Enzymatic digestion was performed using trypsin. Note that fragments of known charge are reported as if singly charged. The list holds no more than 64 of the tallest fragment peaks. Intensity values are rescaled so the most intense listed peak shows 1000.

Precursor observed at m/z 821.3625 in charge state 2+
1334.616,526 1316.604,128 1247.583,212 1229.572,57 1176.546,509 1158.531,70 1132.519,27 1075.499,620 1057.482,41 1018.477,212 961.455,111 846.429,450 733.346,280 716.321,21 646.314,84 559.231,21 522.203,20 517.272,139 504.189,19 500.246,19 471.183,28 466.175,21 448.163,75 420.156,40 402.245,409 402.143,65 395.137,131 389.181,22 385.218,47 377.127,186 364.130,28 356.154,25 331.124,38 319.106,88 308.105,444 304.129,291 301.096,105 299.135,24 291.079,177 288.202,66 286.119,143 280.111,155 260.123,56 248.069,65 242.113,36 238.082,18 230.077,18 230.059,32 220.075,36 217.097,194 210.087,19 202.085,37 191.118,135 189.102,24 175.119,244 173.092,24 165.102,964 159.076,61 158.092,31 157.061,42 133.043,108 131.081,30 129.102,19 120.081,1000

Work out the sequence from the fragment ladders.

A precursor at m/z 821.3625 with charge 2+ means a neutral mass of 1640.710 Da.

The y ions, taken from the C-terminus, build up from water plus a proton (19.018):
y1 175.119: +156.101 = R
y2 288.202: +113.083 = L/I
y3 402.245: +114.043 = N
y4 517.272: +115.027 = D
y5 646.314: +129.042 = E
y6 733.346: +87.032 = S
y7 846.429: +113.083 = L/I
y8 961.455: +115.026 = D
y9 1018.477: +57.022 = G
y10 1075.499: +57.022 = G
y11 1176.546: +101.047 = T
y12 1247.583: +71.037 = A
y13 1334.616: +87.033 = S
Interval from the last y ion to the full peptide (MH+): 307.10 = possibly C(+57.02) + F

Starting from a proton (1.007), the b series reads from the N-terminus:
b2 308.105: +307.098 = possibly C(+57.02) + F
b3 395.137: +87.032 = S
b4 466.175: +71.038 = A

Putting the steps together: [307.098 Da]SATGGDLSEDNLR. This is not a full sequence. Read L as L or I.

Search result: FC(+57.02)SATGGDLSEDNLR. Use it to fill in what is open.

FC(+57.02) weighs 307.099, for the gap of 307.098.
Total: 1640.710 Da calculated, 1640.710 Da from the precursor.

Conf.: 99%
Marked peaks:
175.119: y1
288.202: y2
402.245: y3
517.272: y4
646.314: y5
733.346: y6
846.429: y7
961.455: y8
1018.477: y9
1075.499: y10
1176.546: y11
1247.583: y12
1334.616: y13
308.105: b2
395.137: b3
466.175: b4
158.092: y1-NH3
385.218: y3-NH3
500.246: y4-NH3
716.321: y6-NH3
1057.482: y10-H2O
1158.531: y11-H2O
1229.572: y12-H2O
1316.604: y13-H2O
377.127: b3-H2O
448.163: b4-H2O
280.111: a2
131.081: internal SA-CO
159.076: internal SA
173.092: internal AT
220.075: internal C(+57.02)S-CO
230.059: internal C(+57.02)S-H2O
230.077: internal DN
242.113: internal SAT-H2O
248.069: internal C(+57.02)S
260.123: internal SAT
301.096: internal C(+57.02)SA-H2O
319.106: internal C(+57.02)SA
331.124: internal TGGD
420.156: internal C(+57.02)SAT
120.081: F immonium
133.043: C(cam) immonium